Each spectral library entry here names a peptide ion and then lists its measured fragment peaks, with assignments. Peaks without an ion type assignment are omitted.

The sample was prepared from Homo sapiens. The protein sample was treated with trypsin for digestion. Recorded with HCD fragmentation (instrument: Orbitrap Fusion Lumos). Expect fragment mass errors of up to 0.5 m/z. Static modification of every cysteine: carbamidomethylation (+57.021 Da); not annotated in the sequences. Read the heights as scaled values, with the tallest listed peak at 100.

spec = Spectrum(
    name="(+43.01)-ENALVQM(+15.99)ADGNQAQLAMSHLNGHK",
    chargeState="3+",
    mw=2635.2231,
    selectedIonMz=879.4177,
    data=[(173.12, 10, "b1"), (287.21, 36, "b2"), (330.23, 7, "a3"), (341.28, 9, "y3"), (358.24, 100, "b3"), (359.19, 13, "b3+i"), (454.28, 5, "b4-17"), (471.35, 51, "b4"), (472.31, 9, "b4+i"), (570.40, 13, "b5"), (705.48, 5, "y6"), (792.55, 9, "y7"), (803.48, 11, "y15(2+)"), (861.00, 10, "y16(2+)"), (896.51, 16, "y17(2+)"), (923.55, 7, "y8"), (924.56, 5, "y8+i"), (970.00, 21, "y18(2+)"), (994.54, 16, "y9"), (995.54, 7, "y9+i"), (1025.04, 10, "y19-18(2+)"), (1034.01, 27, "y19(2+)"), (1083.56, 37, "y20(2+)"), (1107.58, 8, "y10"), (1235.62, 5, "y11")]
)
Chance of being right: 90%

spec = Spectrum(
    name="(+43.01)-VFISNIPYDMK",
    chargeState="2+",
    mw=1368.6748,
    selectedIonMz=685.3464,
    data=[(115.09, 14, "a1"), (120.10, 44, "F immonium"), (129.14, 4, "y1-18"), (143.06, 18, "b1"), (147.07, 4, "y1"), (261.13, 7, "y2-17"), (278.14, 9, "y2"), (290.14, 65, "b2"), (376.14, 16, "y3-17"), (393.19, 8, "y3"), (403.25, 23, "b3"), (404.16, 4, "b3+i"), (462.22, 3, "a4"), (472.30, 7, "b4-18"), (490.25, 6, "b4"), (556.28, 4, "y4"), (586.28, 3, "b5-18"), (635.37, 5, "y5-18"), (653.33, 100, "y5"), (654.30, 19, "y5+i"), (717.41, 8, "b6"), (766.39, 15, "y6"), (767.38, 4, "y6+i"), (880.45, 18, "y7"), (881.45, 6, "y7+i"), (950.45, 17, "y8-17"), (951.38, 3, "y8-17+i"), (967.46, 87, "y8"), (968.46, 27, "y8+i"), (1063.54, 5, "y9-17"), (1080.53, 29, "y9"), (1081.48, 9, "y9+i"), (1210.58, 3, "y10-17"), (1227.60, 16, "y10"), (1228.58, 7, "y10+i")]
)
Chance of being right: 90%